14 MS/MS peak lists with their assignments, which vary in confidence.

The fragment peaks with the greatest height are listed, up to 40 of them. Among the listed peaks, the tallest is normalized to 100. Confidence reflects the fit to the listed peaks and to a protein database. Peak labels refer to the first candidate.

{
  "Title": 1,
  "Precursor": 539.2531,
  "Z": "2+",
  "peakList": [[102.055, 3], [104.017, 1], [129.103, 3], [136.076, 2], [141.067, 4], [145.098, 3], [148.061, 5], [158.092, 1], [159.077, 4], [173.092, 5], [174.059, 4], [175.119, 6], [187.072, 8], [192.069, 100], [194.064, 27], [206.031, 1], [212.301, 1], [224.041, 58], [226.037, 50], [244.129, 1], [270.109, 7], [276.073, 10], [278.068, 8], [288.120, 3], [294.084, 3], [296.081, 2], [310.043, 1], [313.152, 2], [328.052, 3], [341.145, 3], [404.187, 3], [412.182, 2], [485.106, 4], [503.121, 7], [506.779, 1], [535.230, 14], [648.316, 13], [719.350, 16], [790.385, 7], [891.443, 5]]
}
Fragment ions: y1 +R at 175.12; y3 +ND at 404.19; y4 +M at 535.23; y5 +I at 648.32; y6 +A at 719.35; y7 +A at 790.39; y8 +T at 891.44; b2 +GE at 187.07; b3 +T at 288.12; y1-NH3 at 158.09; b3-H2O at 270.11; b4-H2O at 341.15; b5-H2O at 412.18; a2 at 159.08; internal TAA at 244.13; E immonium at 102.06
Top hit: GETAAIMNDR
Estimated confidence: confident
Formula: C42H72N14O17S

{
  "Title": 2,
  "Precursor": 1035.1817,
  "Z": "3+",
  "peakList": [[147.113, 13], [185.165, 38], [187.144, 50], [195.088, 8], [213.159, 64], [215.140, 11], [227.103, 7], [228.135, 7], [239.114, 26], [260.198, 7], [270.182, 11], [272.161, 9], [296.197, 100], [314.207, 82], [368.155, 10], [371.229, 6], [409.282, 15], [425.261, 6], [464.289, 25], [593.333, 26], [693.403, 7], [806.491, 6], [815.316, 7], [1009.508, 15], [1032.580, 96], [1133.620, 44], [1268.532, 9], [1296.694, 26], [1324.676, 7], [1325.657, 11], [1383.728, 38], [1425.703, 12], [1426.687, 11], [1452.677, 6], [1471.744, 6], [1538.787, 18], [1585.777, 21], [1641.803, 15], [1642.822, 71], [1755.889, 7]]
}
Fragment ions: y3 +HLR at 425.26; y8 at 1009.51; y12 at 1425.70; y13 +L at 1538.79; b2 +TH at 239.11; b3 +E at 368.16; b8 at 815.32; b12 at 1268.53
Top hit: THESDTGSPEVQIAILTDSINNLNEHLR
Estimated confidence: probable
Formula: C130H211N39O49

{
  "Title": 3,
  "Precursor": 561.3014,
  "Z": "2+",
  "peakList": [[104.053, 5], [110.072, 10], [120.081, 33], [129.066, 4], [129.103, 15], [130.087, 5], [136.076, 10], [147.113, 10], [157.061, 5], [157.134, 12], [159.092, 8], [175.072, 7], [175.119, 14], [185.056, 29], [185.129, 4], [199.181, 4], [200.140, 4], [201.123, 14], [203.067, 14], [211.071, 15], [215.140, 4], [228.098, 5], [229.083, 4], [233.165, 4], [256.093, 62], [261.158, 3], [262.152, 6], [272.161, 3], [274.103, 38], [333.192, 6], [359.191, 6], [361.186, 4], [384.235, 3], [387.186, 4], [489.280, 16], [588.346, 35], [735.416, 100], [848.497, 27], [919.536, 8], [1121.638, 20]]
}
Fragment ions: y1 +R at 175.12; y2 +S at 262.15; y4 +NI at 489.28; y5 +V at 588.35; y6 +F at 735.42; y7 +I at 848.50; y8 +A at 919.54; b2 +DS at 203.07; b3 +A at 274.10; b4 +I at 387.19; b2-H2O at 185.06; b3-H2O at 256.09; a2 at 175.07; a4 at 359.19; internal AI-CO at 157.13; internal AI at 185.13; internal IS at 201.12; internal IF-CO at 233.17; internal IF at 261.16; internal SAI at 272.16; internal FVN at 361.19; F immonium at 120.08
Top hit: DSAIFVNISR
Estimated confidence: confident
Formula: C49H80N14O16

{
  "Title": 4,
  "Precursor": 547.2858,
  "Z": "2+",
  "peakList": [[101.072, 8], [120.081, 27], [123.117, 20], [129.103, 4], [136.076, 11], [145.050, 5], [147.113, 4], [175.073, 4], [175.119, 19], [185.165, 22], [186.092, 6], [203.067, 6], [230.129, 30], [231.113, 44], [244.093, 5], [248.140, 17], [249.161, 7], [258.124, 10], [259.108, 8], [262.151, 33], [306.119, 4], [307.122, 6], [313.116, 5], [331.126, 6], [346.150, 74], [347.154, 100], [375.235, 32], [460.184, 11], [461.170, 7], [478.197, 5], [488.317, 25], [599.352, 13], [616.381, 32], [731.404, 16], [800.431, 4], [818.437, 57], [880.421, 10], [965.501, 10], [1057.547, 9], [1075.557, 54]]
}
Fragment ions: y1 +R at 175.12; y2 +S at 262.15; y3 +L at 375.24; y4 +L at 488.32; y5 +Q at 616.38; y6 +D at 731.40; y7 +S at 818.44; y8 +F at 965.50; b4 at 478.20; y5-NH3 at 599.35; y7-H2O at 800.43; b2-H2O at 258.12; b2-NH3 at 259.11; b4-H2O at 460.18; b4-NH3 at 461.17; a1 at 101.07; a2 at 248.14; internal SD-CO at 175.07; internal SD at 203.07; internal DQ at 244.09; internal SDQ-H2O at 313.12; internal SDQ at 331.13; F immonium at 120.08
Top hit: QFSDQLLSR
Estimated confidence: confident
Formula: C47H76N14O16

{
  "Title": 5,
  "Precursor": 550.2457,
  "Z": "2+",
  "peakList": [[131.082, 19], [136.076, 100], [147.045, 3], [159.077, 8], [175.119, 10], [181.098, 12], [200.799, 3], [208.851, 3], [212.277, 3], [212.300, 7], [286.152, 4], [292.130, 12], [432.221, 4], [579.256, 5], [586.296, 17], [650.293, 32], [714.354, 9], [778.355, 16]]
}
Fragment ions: y1 +R at 175.12; y3 +QE at 432.22; y4 +M[Oxidation] at 579.26; y5 +A at 650.29; y6 +Q at 778.36; b2 +SA at 159.08; y2-H2O at 286.15; y5-CH4SO at 586.30; y6-CH4SO at 714.35; a2 at 131.08; internal YQ at 292.13; Y immonium at 136.08
Top hit: SAYQAM[Oxidation]QER
Estimated confidence: confident
Formula: C44H70N14O17S

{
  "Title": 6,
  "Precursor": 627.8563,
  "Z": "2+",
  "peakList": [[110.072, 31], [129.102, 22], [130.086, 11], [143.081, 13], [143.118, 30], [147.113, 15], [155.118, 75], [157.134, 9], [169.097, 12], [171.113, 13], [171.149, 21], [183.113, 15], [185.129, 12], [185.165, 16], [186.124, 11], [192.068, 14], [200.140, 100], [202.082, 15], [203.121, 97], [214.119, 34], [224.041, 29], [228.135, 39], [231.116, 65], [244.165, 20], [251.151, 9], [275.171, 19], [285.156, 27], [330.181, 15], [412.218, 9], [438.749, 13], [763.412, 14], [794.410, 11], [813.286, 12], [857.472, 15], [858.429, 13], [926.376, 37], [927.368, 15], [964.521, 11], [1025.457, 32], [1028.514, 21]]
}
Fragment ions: y1 +K at 147.11; y2 +P at 244.17; y8 at 857.47; b2 +AA at 143.08; b3 +A at 214.12; y1-H2O at 129.10; y1-NH3 at 130.09; a3 at 186.12
Top hit: AAALAAVETVNPK
Estimated confidence: probable
Formula: C55H95N15O18

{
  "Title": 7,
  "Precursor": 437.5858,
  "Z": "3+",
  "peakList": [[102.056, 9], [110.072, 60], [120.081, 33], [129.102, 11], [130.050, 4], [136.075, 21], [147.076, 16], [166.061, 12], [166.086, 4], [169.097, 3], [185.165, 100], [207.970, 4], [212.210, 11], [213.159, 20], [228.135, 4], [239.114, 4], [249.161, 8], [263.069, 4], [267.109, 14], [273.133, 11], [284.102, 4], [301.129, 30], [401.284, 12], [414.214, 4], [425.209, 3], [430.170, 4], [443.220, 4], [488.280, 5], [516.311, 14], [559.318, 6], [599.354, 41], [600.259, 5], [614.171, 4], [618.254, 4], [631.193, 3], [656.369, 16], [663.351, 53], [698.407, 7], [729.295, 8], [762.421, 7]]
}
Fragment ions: y4 at 488.28; y5 +A at 559.32; y6 +P at 656.37; b2 +VQ at 228.14; b4 +QS at 443.22; b4-H2O at 425.21; E immonium at 102.06
Top hit: VQQSVIPAALER
Estimated confidence: probable
Formula: C57H99N17O18

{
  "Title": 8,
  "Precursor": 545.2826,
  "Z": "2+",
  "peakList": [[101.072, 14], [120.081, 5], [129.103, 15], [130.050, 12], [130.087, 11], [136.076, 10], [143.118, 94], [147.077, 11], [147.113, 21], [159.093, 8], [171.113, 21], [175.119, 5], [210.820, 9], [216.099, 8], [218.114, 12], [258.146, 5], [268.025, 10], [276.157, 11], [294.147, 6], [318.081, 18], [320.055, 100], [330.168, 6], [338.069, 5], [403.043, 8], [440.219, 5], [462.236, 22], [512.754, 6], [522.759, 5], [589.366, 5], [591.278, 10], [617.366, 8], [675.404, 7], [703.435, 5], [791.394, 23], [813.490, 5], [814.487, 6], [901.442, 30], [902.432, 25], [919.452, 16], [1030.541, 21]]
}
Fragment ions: y1 +K at 147.11; y2 +E at 276.16; y3 +W at 462.24; y4 +E at 591.28; y6 +SL at 791.39; y7 +Q at 919.45; b2 +AV at 171.11; y1-H2O at 129.10; y1-NH3 at 130.09; y2-H2O at 258.15; y7-H2O at 901.44; y7-NH3 at 902.43; a2 at 143.12; internal QS at 216.10; internal SLE at 330.17; Q immonium at 101.07; W immonium at 159.09
Top hit: AVQSLEWEK
Estimated confidence: confident
Formula: C49H76N12O16

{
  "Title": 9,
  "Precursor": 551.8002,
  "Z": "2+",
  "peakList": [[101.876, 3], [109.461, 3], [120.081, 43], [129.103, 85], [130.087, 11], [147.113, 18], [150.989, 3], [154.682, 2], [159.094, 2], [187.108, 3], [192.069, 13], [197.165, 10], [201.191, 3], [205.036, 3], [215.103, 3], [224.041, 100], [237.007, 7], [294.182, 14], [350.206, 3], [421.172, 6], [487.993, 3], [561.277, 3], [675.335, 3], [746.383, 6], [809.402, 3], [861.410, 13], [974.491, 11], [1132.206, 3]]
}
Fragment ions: y1 +K at 147.11; y2 +F at 294.18; y6 at 746.38; y7 +D at 861.41; y8 +I at 974.49; y1-H2O at 129.10; y1-NH3 at 130.09; internal DTGF at 421.17; F immonium at 120.08
Top hit: KIDTGFFFK
Estimated confidence: confident
Formula: C55H79N11O13

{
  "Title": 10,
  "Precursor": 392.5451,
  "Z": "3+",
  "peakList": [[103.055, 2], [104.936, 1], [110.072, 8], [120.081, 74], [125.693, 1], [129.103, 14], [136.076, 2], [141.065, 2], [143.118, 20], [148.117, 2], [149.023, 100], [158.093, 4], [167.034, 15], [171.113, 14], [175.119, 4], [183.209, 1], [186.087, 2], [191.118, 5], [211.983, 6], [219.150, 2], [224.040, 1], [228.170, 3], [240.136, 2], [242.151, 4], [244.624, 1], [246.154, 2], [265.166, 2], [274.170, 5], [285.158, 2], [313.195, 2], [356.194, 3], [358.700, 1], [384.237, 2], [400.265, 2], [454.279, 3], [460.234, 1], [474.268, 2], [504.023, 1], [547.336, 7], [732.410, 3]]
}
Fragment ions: y1 +R at 175.12; y2 +A at 246.15; y4 +DI at 474.27; y6^2+ +IE at 358.70; b3 +RGV at 313.20; b4 +M[Oxidation] at 460.23; y1-NH3 at 158.09
Top hit: RGVM[Oxidation]IEDIAR
Estimated confidence: probable
Formula: C48H86N16O16S

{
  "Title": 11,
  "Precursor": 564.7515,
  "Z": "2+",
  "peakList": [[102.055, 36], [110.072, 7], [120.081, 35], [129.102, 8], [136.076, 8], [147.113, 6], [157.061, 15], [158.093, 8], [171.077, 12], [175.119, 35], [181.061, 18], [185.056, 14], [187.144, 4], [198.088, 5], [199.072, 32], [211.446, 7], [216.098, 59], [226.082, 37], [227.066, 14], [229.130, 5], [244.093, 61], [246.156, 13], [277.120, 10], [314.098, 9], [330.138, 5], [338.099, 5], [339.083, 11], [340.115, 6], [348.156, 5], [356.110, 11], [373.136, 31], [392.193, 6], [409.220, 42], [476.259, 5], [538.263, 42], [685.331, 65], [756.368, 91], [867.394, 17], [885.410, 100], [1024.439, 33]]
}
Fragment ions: y1 +R at 175.12; y2 +A at 246.16; y3 +Y at 409.22; y4 +E at 538.26; y5 +F at 685.33; y6 +A at 756.37; y7 +E at 885.41; b2 +NE at 244.09; b3 +E at 373.14; y1-NH3 at 158.09; y2-NH3 at 229.13; y3-NH3 at 392.19; y7-H2O at 867.39; b2-H2O at 226.08; b2-NH3 at 227.07; b3-NH3 at 356.11; a2 at 216.10; internal FE at 277.12; internal EAF at 348.16; E immonium at 102.06; F immonium at 120.08; Y immonium at 136.08
Top hit: NEEAFEYAR
Estimated confidence: confident
Formula: C49H69N13O18

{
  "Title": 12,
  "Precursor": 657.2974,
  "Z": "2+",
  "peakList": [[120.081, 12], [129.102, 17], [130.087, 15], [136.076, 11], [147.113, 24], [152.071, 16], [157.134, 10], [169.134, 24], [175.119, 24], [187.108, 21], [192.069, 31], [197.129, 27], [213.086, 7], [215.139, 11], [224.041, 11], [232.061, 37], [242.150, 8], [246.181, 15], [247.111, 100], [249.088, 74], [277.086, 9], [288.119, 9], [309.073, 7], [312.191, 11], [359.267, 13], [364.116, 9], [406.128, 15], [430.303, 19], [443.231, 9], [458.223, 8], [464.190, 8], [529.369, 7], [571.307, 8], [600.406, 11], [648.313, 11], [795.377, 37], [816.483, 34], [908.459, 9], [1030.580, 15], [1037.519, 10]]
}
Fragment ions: y1 +R at 175.12; y3 +C[+71.0371]D at 464.19; y5 +AI at 648.31; y6 +F at 795.38; y7 +I at 908.46; y8 +E at 1037.52; b2 +M[+15.9949]E at 277.09; b3 +E at 406.13; b2-CH4SO at 213.09; a2 at 249.09; F immonium at 120.08
Top hit: M[+15.9949]EEIFAIC[+71.0371]DR
Estimated confidence: probable

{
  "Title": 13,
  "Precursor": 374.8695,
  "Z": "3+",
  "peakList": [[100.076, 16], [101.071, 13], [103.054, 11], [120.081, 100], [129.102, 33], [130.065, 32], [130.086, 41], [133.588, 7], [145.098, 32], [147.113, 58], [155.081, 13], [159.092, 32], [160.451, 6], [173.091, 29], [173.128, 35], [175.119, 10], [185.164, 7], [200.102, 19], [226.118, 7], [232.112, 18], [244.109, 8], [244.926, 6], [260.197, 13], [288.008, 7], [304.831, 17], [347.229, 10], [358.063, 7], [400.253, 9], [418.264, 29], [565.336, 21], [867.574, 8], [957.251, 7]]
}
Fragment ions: y1 +K at 147.11; y2 +I at 260.20; y3 +S at 347.23; y4 +A at 418.26; y5 +F at 565.34; b2 +AT at 173.09; y1-H2O at 129.10; y1-NH3 at 130.09; y4-H2O at 400.25; b2-H2O at 155.08; b3-H2O at 226.12; a2 at 145.10; internal AQ at 200.10; Q immonium at 101.07; F immonium at 120.08; W immonium at 159.09
Top hit: ATAQWFASIK
Estimated confidence: confident
Formula: C53H79N13O14

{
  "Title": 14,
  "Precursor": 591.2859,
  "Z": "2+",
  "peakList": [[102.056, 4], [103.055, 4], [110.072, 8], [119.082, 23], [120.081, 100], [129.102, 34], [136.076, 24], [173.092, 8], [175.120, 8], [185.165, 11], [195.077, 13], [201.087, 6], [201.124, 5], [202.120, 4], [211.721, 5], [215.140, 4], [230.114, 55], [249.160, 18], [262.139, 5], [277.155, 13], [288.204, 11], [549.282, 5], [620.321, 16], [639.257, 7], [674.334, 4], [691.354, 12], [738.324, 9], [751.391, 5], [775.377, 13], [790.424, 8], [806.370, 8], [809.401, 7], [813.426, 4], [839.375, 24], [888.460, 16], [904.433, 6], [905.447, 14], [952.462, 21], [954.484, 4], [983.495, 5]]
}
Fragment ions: y1 +R at 175.12; y5 at 639.26; y6 +V at 738.32; y7 +T at 839.38; y8 +I at 952.46; b2 +TQ at 230.11; y6-CH4SO at 674.33; y7-CH4SO at 775.38; y8-CH4SO at 888.46; a2 at 202.12; E immonium at 102.06
Top hit: TQITVM[Oxidation]GMER
Estimated confidence: possible
Next best: TQITVMGM[Oxidation]ER, possible

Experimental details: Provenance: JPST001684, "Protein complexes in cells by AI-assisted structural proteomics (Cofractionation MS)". Derived from Bacillus subtilis subsp. subtilis str. 168. The peptides result from digestion with trypsin. The measurements were made on Q Exactive.